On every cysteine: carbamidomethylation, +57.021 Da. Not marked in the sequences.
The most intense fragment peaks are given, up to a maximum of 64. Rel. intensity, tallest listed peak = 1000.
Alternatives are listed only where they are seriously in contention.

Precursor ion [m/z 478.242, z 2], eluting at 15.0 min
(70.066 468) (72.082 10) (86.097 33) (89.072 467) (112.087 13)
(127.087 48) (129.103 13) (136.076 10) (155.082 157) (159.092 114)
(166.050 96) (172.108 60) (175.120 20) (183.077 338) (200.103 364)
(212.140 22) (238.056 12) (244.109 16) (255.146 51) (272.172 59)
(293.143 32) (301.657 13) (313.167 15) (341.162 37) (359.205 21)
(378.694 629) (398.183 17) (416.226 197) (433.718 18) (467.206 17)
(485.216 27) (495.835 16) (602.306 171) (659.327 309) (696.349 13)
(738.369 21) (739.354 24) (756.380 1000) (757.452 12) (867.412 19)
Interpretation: AQPGWGSPR (firm)
Modified residues: none
Elemental formula: C42H62N14O12
Backbone bonds with an ion: 7 of 8
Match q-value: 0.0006
Protein: Latent-transforming growth factor beta-binding protein 2 (LTBP2, Q14767)
Species: Homo sapiens
Neutral mass: 954.469 Da
Residues whose order the peaks leave open: A1-Q2
Ions assigned:
y7 756.380
y7++ 378.694
Imm-P 70.066
b2 200.103
b2-NH3 183.077
y6 659.327
y4 416.226
y5 602.306
int. PG 155.082
Imm-W 159.092
a2 172.108
y2 272.172
y2-NH3 255.146
int. PG-CO 127.087
int. PGW 341.162
y5-NH3++ 293.143
int. PGWGS 485.216
y7-NH3 739.354
y7-H2O 738.369
y3 359.205
y1 175.120
y8-NH3 867.412
y8-H2O++ 433.718
int. PGWG 398.183
int. GW 244.109
y5++ 301.657
Imm-R-NH3 112.087

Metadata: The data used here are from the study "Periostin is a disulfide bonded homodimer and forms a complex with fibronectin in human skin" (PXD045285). Organism of origin: Homo sapiens. Recorded for this sample: material: pulmonary fibroblasts; fraction: gel band 3; extract: silver-stained gel band, in-gel tryptic digest. The protease here was trypsin. Instrument: Orbitrap Eclipse (fragmentation by HCD).